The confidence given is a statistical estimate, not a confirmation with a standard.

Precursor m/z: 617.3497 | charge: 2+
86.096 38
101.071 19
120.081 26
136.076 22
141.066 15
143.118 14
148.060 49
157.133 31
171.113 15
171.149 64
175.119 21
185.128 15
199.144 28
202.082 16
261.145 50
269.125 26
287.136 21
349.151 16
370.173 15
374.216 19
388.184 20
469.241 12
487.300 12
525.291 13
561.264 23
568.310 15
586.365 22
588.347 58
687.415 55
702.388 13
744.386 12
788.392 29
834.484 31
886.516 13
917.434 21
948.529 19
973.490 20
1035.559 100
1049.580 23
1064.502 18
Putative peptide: VVSNFVAQTIR - 99%
Mods: none
Elemental formula: C55H92N16O16
Matched intensity: 50%
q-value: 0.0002
Precursor neutral mass: 1232.685 Da
Assignments: 86.096: immonium L/I; 101.071: immonium Q; 120.081: immonium F; 143.118: int. VA-CO; 171.113: int. VA; 171.149: a2; 175.119: y1; 199.144: b2; 202.082: int. SN; 349.151: int. SNF; 588.347: y5; 687.415: y6; 834.484: y7; 948.529: y8; 1035.559: y9

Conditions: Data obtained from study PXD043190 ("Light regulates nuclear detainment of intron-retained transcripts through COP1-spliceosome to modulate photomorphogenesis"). In terms of species, the sample is from Arabidopsis thaliana. Recorded for this sample: genotype: DCS3 overexpression (HA tag); treatment: immunoprecipitation bait DCS3 (HA tag). Proteolytic enzyme: trypsin. The measurements used Orbitrap Fusion as the mass spectrometer and HCD for fragmentation.